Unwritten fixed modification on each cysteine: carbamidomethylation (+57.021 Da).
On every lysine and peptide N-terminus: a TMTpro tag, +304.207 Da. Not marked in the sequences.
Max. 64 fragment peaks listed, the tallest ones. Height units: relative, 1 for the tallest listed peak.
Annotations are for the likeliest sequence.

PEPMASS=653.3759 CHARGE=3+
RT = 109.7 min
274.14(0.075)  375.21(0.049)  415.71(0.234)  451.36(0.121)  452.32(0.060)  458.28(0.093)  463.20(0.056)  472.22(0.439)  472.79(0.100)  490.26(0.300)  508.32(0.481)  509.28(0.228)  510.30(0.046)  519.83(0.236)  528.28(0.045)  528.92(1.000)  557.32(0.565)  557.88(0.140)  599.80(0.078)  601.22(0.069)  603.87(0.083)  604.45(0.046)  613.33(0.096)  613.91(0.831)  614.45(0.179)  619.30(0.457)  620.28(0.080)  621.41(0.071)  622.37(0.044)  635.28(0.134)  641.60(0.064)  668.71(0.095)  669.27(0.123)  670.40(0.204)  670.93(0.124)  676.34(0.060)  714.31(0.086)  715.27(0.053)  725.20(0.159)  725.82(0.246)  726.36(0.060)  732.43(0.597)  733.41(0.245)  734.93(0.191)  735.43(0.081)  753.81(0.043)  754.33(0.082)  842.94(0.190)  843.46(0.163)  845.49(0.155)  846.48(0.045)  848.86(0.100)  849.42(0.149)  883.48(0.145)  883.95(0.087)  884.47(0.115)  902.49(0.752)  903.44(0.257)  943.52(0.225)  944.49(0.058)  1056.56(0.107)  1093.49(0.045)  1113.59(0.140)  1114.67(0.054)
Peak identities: 528.92 b7 2+, 902.49 y8, 732.43 y6, 557.32 b8 2+, 508.32 y9 2+, 619.30 y5, 472.22 y4-H2O or b6 2+, 490.26 y4, 903.44 y8 13C, 519.83 b7-H2O 2+, 943.52 b6, 670.40 b10 2+, 734.93 b11 2+, 842.94 b13 2+, 845.49 y7, 883.48 b14-H2O 2+, 1113.59 b8, 1056.56 b7, 613.33 y11 2+, 620.28 y5 13C, 274.14 y2, 601.22 y5-H2O, 676.34 b3, 944.49 b6 13C, 1114.67 b8 13C, 375.21 y3, 604.45 y11-H2O 2+, 846.48 y7 13C
ID: EELGPLLGIIEDTVR
Match probability: 99%
Molecular formula: C81[13C]7H149N19[15N]2O28; Precursor mass error: +0.1 ppm; Share of listed intensity explained: 60%; Bonds covered: 10 of 14; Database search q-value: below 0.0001; Source protein: Isoprenyl transferase (KY5_5153, A0A291QEM7); Position in protein: 91-105

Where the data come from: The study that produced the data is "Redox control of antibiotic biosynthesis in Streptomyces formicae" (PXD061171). Species sampled: Streptomyces formicae. Conditions of this sample: material: whole-cell biomass; medium: SFM agar; time: 5 days growth. Digestion was done with trypsin. How were the spectra acquired? On Orbitrap Eclipse, using CID. Low-resolution MS/MS; allow 0.5 m/z on fragment masses.